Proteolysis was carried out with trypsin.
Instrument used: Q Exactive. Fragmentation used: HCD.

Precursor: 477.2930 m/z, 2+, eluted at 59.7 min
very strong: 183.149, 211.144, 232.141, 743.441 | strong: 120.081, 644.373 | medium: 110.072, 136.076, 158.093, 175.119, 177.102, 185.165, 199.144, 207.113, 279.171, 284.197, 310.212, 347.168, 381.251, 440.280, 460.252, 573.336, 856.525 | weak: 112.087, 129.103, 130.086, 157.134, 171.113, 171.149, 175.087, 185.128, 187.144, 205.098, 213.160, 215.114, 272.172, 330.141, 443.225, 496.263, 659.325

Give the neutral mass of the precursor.
952.571 Da, from (m/z − 1.00728) × 2.

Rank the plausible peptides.
- PLVALLDGR (highly likely)

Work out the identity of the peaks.
175.119 [y1], 232.141 [y2], 347.168 [y3], 460.252 [y4], 573.336 [y5], 644.373 [y6], 743.441 [y7], 856.525 [y8], 211.144 [b2], 310.212 [b3], 381.251 [b4], 158.093 [y1-NH3], 215.114 [y2-NH3], 330.141 [y3-NH3], 443.225 [y4-NH3], 183.149 [a2], 157.134 [int(AL-CO)], 171.113 [int(VA)], 185.128 [int(AL)], 185.165 [int(LV-CO)], 213.160 [int(LV)], 284.197 [int(LVA)], 112.087 [imm. R-NH3]

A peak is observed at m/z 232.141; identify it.
Assignment for m/z 232.141: y2, i.e. the last 2 residues (GR), charge 1+.

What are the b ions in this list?
b2, b3 and b4.

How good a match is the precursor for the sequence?
That is an error of +0.9 ppm, since the calculated m/z is 477.2926.